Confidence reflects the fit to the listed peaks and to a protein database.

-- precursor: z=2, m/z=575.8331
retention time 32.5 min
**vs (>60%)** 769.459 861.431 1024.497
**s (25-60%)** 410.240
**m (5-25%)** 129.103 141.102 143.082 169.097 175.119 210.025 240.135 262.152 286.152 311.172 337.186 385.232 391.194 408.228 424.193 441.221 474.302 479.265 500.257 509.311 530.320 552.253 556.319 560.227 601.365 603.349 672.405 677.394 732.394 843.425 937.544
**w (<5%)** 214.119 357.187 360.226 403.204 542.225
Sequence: AAAPAPAAAVVKN
Confidence: near certain, 99%
Modified residues: none
Molecular formula: C51H87N15O15
Theoretical neutral mass: 1149.6506 Da
Precursor error: +0.9 ppm
Intensity explained: 40%
Bonds covered: 7 of 12
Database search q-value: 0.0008
From protein: Uncharacterized protein (CHLRE_03g167101v5, A0A2K3DWT3)
Residues: 43-55
Species: Chlamydomonas reinhardtii
Measured neutral mass: 1149.652 Da
Termini: one end was not made by the enzyme
Marked peaks: 360.226 y3 +VKN, 601.365 y6 +AAV, 672.405 y7 +A, 769.459 y8 +P, 385.232 y8^2, 937.544 y10 +PA, 143.082 b2 +AA, 214.119 b3 +A, 311.172 b4 +P, 479.265 b6 +AP, 240.135 int. AAP, 337.186 int. APAP, 408.228 int. PAPAA, 410.240 int. PAAAV, 509.311 int. PAAAVV

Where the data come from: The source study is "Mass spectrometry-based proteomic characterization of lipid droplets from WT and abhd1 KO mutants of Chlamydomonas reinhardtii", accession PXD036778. Biological source: Chlamydomonas reinhardtii. Lipid droplets isolated by sucrose gradient flotation from French-press lysed N-starved cells, detergent and salt washed, trypsin digested, nanoLC-MS/MS on Q Exactive HF, label-free. Enzyme used for proteolysis: trypsin. MS instrument: Q Exactive HF.